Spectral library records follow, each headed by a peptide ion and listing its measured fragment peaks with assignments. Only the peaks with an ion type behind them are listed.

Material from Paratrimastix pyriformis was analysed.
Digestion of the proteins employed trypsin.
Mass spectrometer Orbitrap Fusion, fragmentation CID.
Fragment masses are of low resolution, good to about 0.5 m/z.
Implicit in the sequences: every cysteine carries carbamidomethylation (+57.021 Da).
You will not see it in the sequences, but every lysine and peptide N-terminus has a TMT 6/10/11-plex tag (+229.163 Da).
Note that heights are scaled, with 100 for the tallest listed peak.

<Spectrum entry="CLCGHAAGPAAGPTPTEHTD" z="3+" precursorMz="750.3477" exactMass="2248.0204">
<mzs>354.24 372.24 429.25 464.84 500.38 503.31 528.82 577.26 597.32 612.86 625.87 648.36 672.35 676.90 696.73 699.55 706.05 720.42 766.95 775.92 857.40 875.04 879.38 897.56 928.50 930.57 936.61 939.53 954.41 955.59 999.45 1000.43 1008.28 1025.46 1056.67 1096.53 1175.58 1176.65 1193.61 1194.56 1250.64 1251.52 1295.71 1321.66 1322.65 1392.69 1393.60</mzs>
<intensities>6.0 5.4 64.1 64.8 72.0 3.0 86.0 9.9 14.3 79.2 5.0 100.0 34.1 62.7 10.5 34.3 46.7 27.8 15.3 22.7 16.0 6.4 9.8 28.2 8.5 11.7 17.1 38.4 55.7 10.3 9.6 2.5 7.4 19.5 21.4 4.1 8.2 1.8 26.7 8.1 26.1 7.3 2.7 13.5 4.1 5.0 2.0</intensities>
<ann>"y3-H2O" "y3" "b5^2+" "b6^2+" "b7^2+" "b2" "b8^2+" "b9^2+ or y18-H2O^3+" "y12^2+" "b10^2+" "y13^2+" "b11^2+" "b18^3+" "b12^2+" "y15^2+" "y6" "b19^3+" "b4" "b14-H2O^2+" "b14^2+" "b5" "b16^2+" "y8-H2O" "y8" "b6" "y19^2+ or b17-H2O^2+" "y9-H2O" "b17^2+" "y9" "y9 isotope" "b7" "b7 isotope" "b18^2+" "y10" "b8" "y11" "y12-H2O" "y12-H2O isotope" "y12" "y12 isotope" "y13" "y13 isotope" "b11" "y14" "y14 isotope" "y15" "y15 isotope"</ann>
</Spectrum>
Confidence: confident, 99%

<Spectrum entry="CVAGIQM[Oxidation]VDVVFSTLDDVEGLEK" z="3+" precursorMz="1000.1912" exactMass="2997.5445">
<mzs>376.29 505.35 506.26 618.51 675.41 676.31 709.09 730.44 783.23 804.33 1018.73 1048.57 1104.65 1105.82 1133.70 1134.60 1163.07 1191.31 1247.81 1318.77 1319.87 1417.77 1418.66 1564.82 1565.77</mzs>
<intensities>32.9 42.7 12.0 24.5 100.0 23.2 43.2 28.6 33.4 80.2 22.1 14.3 24.8 13.9 47.7 12.2 45.4 21.3 41.7 36.1 26.8 35.0 20.6 19.5 16.5</intensities>
<ann>"y1" "y2" "y2 isotope" "y3" "y4" "y4 isotope" "y11-H2O^2+ or b11^2+" "b5" "b12^2+" "y5" "y7" "b17^2+" "b8" "b8 isotope" "y8" "y8 isotope" "b19^2+" "b20^2+" "b21^2+" "b10" "b10 isotope" "b11" "b11 isotope" "b12" "b12 isotope"</ann>
</Spectrum>
Confidence: confident, 99%